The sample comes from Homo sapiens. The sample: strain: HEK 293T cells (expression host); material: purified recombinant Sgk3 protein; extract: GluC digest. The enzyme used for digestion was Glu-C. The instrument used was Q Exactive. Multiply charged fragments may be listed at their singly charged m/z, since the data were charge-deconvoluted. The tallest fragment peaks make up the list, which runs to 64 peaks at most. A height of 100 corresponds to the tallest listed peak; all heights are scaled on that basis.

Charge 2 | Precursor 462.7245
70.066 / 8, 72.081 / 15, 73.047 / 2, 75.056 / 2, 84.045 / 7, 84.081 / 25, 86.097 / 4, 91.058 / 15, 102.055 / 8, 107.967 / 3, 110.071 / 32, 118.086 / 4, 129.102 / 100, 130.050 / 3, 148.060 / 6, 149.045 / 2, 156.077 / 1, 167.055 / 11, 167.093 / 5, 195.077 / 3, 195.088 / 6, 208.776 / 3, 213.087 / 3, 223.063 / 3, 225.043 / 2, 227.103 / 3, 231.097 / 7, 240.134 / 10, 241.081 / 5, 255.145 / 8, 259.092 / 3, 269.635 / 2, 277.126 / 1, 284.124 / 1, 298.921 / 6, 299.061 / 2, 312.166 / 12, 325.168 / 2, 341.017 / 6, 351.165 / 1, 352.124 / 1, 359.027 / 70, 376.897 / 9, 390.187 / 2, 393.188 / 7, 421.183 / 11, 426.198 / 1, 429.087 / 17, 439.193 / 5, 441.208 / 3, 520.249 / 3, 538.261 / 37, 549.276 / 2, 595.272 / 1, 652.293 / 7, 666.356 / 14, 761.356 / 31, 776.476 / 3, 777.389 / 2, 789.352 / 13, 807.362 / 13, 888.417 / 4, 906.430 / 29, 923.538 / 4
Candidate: EEKPEGHV
Probability correct: 99%
PTMs: none; Theoretical neutral mass: 923.4349 Da; Precursor mass error: -0.4 ppm; Share of listed intensity explained: 39%; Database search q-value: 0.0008; Taxon: Homo sapiens; Precursor neutral mass: 923.434 Da; Order not shown by the fragments: none
What each peak is: 118.086 = y(1), 255.145 = y(2), 312.166 = y(3), 441.208 = y(4), 538.261 = y(5), 269.635 = y(5)^2, 666.356 = y(6), 259.092 = b(2), 807.362 = b(7), 520.249 = y(5)-H2O, 325.168 = y(6)-NH3^2, 777.389 = y(7)-H2O, 241.081 = b(2)-H2O, 595.272 = b(5)-H2O, 652.293 = b(6)-H2O, 789.352 = b(7)-H2O, 102.055 = a(1), 231.097 = a(2), 284.124 = internal PEG, 421.183 = internal PEGH, 70.066 = immonium P, 72.081 = immonium V, 84.045 = immonium E-H2O, 84.081 = immonium K-NH3, 110.071 = immonium H